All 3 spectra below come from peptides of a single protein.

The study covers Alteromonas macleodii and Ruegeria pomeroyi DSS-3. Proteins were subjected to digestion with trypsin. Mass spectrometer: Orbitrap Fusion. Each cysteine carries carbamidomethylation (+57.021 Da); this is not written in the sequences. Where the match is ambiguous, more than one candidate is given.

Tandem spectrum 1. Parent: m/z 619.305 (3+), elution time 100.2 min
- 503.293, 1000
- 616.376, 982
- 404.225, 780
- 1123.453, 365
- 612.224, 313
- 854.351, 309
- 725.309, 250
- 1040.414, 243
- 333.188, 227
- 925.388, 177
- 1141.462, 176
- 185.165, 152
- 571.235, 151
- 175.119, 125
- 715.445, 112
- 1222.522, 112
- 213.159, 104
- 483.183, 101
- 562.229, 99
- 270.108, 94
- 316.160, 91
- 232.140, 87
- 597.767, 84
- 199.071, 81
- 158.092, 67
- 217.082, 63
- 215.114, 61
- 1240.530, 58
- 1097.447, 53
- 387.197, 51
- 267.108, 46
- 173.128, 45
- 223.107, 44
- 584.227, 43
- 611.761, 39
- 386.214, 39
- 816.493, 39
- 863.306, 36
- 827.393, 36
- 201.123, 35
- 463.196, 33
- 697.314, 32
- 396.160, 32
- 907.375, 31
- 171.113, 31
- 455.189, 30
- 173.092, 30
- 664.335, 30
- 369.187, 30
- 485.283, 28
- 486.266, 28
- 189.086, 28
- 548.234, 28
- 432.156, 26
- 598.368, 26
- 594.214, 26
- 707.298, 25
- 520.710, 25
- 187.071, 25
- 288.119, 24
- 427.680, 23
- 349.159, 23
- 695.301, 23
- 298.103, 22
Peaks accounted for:
175.119,y1
232.140,y2
333.188,y3
404.225,y4
503.293,y5
616.376,y6
715.445,y7
816.493,y8
217.082,b2
483.183,b4
612.224,b5
725.309,b6
854.351,b7
427.680,b7²⁺
925.388,b8
463.196,b8²⁺
1040.414,b9
520.710,b9²⁺
1141.462,b10
571.235,b10²⁺
1240.530,b11
158.092,y1-NH3
215.114,y2-NH3
316.160,y3-NH3
386.214,y4-H2O
387.197,y4-NH3
485.283,y5-H2O
486.266,y5-NH3
598.368,y6-H2O
199.071,b2-H2O
594.214,b5-H2O
707.298,b6-H2O
907.375,b8-H2O
1123.453,b10-H2O
562.229,b10-H2O²⁺
1222.522,b11-H2O
611.761,b11-H2O²⁺
189.086,a2
455.189,a4
584.227,a5
697.314,a6
171.113,int(VA)
173.092,int(AT)
173.128,int(TV-CO)
185.165,int(VL-CO)
187.071,int(AD)
201.123,int(TV)
213.159,int(VL)
267.108,int(EH)
270.108,int(ADT-H2O)
288.119,int(ADT)
First choice: DTEHEIEADTVLVATGR [99%]

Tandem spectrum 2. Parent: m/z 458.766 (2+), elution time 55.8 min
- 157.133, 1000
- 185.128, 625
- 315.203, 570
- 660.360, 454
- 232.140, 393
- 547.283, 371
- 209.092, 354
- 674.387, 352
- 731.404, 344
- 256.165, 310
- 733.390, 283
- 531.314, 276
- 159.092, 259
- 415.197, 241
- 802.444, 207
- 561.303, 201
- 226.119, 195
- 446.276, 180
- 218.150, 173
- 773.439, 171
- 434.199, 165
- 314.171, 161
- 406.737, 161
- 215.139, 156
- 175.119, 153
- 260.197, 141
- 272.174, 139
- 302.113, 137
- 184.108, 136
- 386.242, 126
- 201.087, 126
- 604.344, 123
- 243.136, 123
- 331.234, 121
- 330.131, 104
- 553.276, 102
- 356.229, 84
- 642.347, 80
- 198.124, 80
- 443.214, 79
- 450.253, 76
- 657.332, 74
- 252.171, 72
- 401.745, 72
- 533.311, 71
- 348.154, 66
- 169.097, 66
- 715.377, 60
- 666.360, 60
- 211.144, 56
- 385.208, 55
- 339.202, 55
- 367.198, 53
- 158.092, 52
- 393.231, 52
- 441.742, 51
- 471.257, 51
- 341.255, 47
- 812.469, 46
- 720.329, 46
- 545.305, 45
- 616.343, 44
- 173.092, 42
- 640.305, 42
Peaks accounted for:
260.197,y2
446.276,y3
561.303,y4
674.387,y5
401.745,y6²⁺
356.229,b3
471.257,b4
657.332,b5
393.231,y6-NH3²⁺
226.119,b2-NH3
339.202,b3-NH3
640.305,b5-NH3
450.253,precursor-NH3²⁺
159.092,imm W
First choice: NKIDWIK [99%]

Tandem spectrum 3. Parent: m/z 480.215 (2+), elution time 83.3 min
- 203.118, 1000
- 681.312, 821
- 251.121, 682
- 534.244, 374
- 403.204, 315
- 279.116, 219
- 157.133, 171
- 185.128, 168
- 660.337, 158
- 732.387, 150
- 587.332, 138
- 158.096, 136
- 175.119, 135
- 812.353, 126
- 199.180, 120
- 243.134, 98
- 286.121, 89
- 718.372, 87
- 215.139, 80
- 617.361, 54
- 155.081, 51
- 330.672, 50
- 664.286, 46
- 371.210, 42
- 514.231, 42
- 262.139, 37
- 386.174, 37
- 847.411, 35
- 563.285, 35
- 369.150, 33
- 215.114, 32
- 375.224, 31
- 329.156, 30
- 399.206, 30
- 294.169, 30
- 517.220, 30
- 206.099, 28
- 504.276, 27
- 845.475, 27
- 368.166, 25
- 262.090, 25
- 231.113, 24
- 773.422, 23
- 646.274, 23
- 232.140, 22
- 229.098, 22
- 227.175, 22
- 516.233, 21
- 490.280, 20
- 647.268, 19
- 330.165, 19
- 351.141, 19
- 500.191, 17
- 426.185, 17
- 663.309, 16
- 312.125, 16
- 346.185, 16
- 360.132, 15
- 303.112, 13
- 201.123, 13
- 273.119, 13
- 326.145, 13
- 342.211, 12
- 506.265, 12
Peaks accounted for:
175.119,y1
232.140,y2
346.185,y3
403.204,y4
534.244,y5
681.312,y6
812.353,y7
279.116,b2
426.185,b3
215.114,y2-NH3
329.156,y3-NH3
386.174,y4-NH3
517.220,y5-NH3
664.286,y6-NH3
251.121,a2
303.112,int(MGN)
360.132,int(MGNG)
First choice: FMFMGNGR [99%]
Probable second peptide in the scan: IIDLTLDR (2+), giving b2 227.175, y4 504.276, y5 617.361, y6 732.387, y7 845.475

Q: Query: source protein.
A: Dihydrolipoyl dehydrogenase (lpdA, Q5LXD1, Ruegeria pomeroyi).

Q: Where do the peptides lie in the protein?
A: NKIDWIK (106-112), DTEHEIEADTVLVATGR (253-269), FMFMGNGR (375-382).

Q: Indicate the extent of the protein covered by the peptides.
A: 7% (32 of 462 residues).